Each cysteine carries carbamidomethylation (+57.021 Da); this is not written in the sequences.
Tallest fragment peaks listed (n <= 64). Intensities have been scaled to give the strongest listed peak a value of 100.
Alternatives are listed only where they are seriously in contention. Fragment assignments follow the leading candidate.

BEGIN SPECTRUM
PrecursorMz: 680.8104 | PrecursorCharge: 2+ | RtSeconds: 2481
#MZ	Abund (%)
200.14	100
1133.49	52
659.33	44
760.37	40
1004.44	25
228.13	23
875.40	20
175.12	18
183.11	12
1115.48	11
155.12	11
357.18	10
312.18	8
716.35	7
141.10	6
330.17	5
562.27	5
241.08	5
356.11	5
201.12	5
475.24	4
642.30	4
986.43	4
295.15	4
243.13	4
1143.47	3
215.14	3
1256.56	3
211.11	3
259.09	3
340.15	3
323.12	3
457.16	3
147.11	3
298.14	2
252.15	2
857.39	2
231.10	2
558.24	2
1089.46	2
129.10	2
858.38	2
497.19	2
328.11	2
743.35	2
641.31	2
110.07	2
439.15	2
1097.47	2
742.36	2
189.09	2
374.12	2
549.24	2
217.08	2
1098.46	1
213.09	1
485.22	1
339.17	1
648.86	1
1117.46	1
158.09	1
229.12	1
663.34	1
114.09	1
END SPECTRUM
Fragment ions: 200.14 is a2, 1133.49 is y9, 659.33 is y5, 760.37 is y6, 1004.44 is y8, 228.13 is b2, 875.40 is y7, 175.12 is y1, 1115.48 is y9-H2O, 357.18 is b3, 312.18 is y2, 330.17 is y5++, 562.27 is y4, 241.08 is int(EE-H2O), 356.11 is int(EED-H2O), 475.24 is y3, 642.30 is y5-NH3, 986.43 is y8-H2O, 295.15 is y2-NH3, 243.13 is int(IE), 215.14 is int(IE-CO), 211.11 is b2-NH3, 259.09 is int(EE), 340.15 is b3-NH3, 857.39 is y7-H2O, 231.10 is int(EE-CO), 558.24 is y9-H2O++, 858.38 is y7-NH3, 743.35 is y6-NH3, 641.31 is y5-H2O, 110.07 is H immonium, 742.36 is y6-H2O, 189.09 is int(DT-CO), 374.12 is int(EED), 217.08 is int(DT), 485.22 is int(PSYH), 339.17 is b3-H2O, 158.09 is y1-NH3
Peptide: NIEEDTPSYHR (confidence 0.99)
Modifications: none
Calculated mass: 1359.6055 Da
Error: +0.5 ppm
Intensity explained: 84%
Cleavages seen: 9 of 10
Observed mass: 1359.606 Da
Order not fixed by the main ion series: N1-I2

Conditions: The biological material was derived from Homo sapiens. Conditions of this sample: clinical group: histologically normal; time: fetal; material: placenta; extract: basic reversed-phase peptide fractionation; method: basic reversed-phase fractionation, LTQ Orbitrap Elite; fraction: 15. Fragmentation: HCD.